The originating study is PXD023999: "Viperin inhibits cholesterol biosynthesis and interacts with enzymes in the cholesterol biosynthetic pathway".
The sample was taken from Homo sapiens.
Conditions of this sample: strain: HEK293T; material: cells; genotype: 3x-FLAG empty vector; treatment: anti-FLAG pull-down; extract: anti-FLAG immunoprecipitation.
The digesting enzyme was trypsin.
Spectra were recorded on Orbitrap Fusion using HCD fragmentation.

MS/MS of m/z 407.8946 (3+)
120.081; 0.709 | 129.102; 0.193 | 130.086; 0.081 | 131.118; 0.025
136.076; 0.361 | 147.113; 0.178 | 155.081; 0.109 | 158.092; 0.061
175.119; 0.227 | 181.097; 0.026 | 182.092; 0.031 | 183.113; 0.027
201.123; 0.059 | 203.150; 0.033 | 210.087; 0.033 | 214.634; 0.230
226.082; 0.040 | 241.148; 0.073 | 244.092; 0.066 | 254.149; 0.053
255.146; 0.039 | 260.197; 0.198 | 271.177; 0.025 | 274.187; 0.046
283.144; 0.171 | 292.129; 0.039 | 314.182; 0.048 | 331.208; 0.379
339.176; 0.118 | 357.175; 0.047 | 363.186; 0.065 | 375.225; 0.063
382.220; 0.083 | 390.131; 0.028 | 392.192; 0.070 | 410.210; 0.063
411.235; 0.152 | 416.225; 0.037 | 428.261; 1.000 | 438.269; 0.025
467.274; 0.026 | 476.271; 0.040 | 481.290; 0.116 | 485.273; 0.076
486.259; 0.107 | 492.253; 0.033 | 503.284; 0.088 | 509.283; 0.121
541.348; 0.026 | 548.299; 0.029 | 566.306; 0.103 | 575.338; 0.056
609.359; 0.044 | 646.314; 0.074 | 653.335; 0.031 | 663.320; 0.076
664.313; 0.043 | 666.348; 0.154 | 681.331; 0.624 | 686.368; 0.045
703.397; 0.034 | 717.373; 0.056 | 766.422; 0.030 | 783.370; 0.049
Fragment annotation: y1 (175.12), y2 (274.19), y3 (331.21), y4 (428.26), y4++ (214.63), y5 (541.35), y5++ (271.18), b3 (339.18), b4 (410.21), b5 (509.28), b5++ (255.15), b6 (566.31), b7 (681.33), y1-NH3 (158.09), y3-NH3 (314.18), y4-NH3 (411.24), b5-NH3 (492.25), b6-H2O (548.30), b7-H2O (663.32), a4 (382.22), a5 (481.29), a7 (653.34), internal-PG (155.08), internal-PGV (254.15)
Peptide matches:
#1 KGH[+15.9949]AVGDIPGVR (prob. 75%)
Precursor neutral mass: 1220.662 Da